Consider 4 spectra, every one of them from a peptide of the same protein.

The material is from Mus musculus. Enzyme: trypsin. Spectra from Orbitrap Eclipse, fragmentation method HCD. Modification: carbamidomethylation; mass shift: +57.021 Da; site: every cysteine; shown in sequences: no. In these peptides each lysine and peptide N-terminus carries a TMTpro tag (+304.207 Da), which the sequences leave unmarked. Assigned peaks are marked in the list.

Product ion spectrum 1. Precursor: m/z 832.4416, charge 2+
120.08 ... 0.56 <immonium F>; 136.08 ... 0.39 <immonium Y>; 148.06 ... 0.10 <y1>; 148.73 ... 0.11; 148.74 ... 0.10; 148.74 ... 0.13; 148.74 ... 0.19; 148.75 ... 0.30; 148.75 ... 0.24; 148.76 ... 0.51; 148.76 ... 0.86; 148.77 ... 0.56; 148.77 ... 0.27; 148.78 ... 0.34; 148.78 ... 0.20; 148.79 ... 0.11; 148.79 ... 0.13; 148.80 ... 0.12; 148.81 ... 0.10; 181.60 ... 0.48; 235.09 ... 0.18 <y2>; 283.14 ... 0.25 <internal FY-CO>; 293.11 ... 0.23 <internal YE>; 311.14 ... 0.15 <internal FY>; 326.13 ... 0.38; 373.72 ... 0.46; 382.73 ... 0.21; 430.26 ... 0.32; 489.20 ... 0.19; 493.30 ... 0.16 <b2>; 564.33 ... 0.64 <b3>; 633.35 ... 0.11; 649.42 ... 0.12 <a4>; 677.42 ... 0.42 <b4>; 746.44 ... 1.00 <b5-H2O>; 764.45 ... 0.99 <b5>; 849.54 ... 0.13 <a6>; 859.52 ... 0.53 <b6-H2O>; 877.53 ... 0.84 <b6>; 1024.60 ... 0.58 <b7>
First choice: STAISLFYELSE
Reliability: secure, 99%

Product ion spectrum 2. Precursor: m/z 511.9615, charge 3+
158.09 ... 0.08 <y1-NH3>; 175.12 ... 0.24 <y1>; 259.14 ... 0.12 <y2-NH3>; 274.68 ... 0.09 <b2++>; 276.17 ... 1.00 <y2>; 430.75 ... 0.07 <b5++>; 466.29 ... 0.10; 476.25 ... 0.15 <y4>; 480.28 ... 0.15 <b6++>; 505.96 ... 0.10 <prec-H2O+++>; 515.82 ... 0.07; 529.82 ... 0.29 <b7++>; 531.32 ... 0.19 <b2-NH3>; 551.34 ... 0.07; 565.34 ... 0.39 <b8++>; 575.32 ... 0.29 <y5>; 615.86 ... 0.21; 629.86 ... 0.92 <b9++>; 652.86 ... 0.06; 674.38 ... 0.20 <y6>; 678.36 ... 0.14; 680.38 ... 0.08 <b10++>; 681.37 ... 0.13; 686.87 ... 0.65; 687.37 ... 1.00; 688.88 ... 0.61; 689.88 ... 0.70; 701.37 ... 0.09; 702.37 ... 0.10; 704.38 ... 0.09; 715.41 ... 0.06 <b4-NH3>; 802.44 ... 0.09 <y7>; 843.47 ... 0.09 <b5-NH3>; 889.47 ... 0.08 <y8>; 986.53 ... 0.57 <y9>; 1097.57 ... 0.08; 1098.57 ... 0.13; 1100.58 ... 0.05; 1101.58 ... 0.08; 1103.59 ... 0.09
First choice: SRPSQVVAETR
Reliability: secure, 99%

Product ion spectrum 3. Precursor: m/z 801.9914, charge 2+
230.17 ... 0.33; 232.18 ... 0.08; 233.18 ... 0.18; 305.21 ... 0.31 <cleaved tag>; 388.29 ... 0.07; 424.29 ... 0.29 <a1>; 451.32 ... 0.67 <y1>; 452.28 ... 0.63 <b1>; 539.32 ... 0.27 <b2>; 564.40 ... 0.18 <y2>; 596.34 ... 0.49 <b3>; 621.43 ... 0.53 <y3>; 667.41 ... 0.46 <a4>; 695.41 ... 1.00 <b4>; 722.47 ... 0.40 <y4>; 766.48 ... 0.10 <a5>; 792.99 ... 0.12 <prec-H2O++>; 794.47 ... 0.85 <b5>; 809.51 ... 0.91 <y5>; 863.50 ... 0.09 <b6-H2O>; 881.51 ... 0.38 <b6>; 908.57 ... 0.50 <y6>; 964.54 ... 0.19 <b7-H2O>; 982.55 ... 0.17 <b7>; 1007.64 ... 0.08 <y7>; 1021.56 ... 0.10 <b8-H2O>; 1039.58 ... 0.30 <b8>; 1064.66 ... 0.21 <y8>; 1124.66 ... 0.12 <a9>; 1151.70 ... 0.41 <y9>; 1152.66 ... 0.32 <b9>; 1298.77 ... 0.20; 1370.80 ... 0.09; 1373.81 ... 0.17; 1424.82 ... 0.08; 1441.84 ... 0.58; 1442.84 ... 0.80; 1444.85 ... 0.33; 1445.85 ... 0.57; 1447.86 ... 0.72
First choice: FSGVVSTGLK
Reliability: secure, 99%

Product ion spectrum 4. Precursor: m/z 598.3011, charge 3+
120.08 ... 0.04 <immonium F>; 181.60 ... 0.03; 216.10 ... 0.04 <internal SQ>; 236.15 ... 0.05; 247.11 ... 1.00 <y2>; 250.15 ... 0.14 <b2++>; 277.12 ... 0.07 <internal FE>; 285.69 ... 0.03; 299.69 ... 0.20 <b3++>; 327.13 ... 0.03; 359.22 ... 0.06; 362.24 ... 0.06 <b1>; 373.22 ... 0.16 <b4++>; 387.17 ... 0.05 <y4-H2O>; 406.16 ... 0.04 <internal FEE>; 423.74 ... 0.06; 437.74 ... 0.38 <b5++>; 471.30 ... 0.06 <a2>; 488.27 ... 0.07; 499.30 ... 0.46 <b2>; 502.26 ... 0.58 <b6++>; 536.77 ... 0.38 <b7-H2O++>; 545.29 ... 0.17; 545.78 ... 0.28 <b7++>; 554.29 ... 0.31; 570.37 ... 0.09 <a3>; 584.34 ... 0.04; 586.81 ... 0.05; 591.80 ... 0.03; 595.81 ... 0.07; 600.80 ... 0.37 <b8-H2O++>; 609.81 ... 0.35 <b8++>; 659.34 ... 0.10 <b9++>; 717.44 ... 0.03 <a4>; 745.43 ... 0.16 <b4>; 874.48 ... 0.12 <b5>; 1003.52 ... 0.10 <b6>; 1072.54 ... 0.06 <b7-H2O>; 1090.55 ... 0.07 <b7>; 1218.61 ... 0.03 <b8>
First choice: GHVFEESQVAGTPM
Reliability: secure, 99%

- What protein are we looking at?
  Elongation factor 2 (Eef2, P58252).

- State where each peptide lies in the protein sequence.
  STAISLFYELSE (72-83), FSGVVSTGLK (417-426), GHVFEESQVAGTPM (768-781), SRPSQVVAETR (829-839).

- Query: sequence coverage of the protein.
  covered=47; length=858 residues; coverage=5%